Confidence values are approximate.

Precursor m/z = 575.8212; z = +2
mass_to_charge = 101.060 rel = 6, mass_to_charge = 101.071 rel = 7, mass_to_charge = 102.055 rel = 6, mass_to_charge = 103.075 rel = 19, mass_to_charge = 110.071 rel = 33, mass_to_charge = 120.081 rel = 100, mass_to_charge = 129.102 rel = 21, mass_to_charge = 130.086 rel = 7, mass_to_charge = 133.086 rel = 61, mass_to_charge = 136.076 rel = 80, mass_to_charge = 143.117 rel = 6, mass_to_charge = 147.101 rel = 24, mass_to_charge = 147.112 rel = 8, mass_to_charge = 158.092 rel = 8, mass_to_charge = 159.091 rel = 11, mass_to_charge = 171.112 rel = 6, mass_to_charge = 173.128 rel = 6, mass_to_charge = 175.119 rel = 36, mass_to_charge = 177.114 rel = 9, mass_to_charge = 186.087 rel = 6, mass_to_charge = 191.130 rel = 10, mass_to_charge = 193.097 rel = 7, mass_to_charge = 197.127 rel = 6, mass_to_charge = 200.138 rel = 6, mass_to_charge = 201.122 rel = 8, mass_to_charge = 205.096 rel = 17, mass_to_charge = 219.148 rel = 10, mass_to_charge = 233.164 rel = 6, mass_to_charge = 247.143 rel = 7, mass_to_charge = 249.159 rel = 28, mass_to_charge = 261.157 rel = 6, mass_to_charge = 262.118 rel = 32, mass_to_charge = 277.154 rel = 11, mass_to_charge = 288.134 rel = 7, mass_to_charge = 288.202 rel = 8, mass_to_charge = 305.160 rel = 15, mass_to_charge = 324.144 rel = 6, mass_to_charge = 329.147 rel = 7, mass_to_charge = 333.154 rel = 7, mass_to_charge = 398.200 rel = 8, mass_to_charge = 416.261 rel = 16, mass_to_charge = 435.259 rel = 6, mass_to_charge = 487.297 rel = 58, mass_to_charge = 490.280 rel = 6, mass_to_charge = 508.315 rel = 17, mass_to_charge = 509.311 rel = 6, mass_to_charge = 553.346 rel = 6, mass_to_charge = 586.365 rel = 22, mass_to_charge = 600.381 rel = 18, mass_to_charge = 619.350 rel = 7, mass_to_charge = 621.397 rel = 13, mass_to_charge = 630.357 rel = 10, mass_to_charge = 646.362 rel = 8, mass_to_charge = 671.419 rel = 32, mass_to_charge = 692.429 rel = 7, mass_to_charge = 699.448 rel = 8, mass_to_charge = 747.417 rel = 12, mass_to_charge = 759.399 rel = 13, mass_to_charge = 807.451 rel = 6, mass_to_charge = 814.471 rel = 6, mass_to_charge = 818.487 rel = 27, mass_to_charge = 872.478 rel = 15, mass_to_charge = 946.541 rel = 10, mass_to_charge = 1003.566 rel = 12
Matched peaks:
  175.12 y1 +R
  288.20 y2 +L
  416.26 y4 +AG
  487.30 y5 +A
  600.38 y6 +L
  671.42 y7 +A
  818.49 y8 +F
  946.54 y10 +GA
  1003.57 y11 +G
  205.10 b2 +FG
  262.12 b3 +G
  333.15 b4 +A
  158.09 y1-NH3
  305.16 a4
  186.09 int(GGA)
  120.08 imm(F)
Best match: FGGAFALAAGLR
Reliability: confident
Formula: C54H83N15O13; Bonds covered: 10 of 11; Protein match: Nicotinate phosphoribosyltransferase (NAPRT, Q6XQN6); Taxon: Homo sapiens; Neutral mass: 1149.628 Da; Order taken from the database: A9-G10

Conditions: The origin of the sample is Homo sapiens. Sample conditions: run type: fraction series; strain: HCCLM3; material: cells; health: hepatocellular carcinoma; method: Q Exactive, data-dependent LC-MS/MS. Precursors were fragmented using HCD.